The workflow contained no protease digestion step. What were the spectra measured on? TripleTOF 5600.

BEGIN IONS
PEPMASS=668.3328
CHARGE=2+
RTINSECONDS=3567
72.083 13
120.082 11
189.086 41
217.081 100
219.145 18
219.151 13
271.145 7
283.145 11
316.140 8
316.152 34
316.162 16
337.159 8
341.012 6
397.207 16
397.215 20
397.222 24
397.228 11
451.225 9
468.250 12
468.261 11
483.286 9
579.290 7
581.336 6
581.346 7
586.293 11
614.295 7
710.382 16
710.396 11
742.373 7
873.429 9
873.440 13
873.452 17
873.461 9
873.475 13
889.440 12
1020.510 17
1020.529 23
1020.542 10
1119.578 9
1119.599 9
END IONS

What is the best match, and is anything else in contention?
1. SEVFYELAHQL (99%)

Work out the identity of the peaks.
397.222: y3
468.261: y4
581.336: y5
710.382: y6
873.452: y7
1020.510: y8
1119.578: y9
217.081: b2
316.152: b3
451.225: y4-17
189.086: a2
337.159: internal AHQ
72.083: V immonium
120.082: F immonium

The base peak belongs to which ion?
m/z 217.081 = b2; the first 2 residues (SE), charge 1+.

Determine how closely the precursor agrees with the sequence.
The expected m/z is 668.3326, making the error +0.3 ppm.

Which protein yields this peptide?
Hypoxia-inducible factor 1-alpha (HIF1A, Q16665), residues 34 to 44.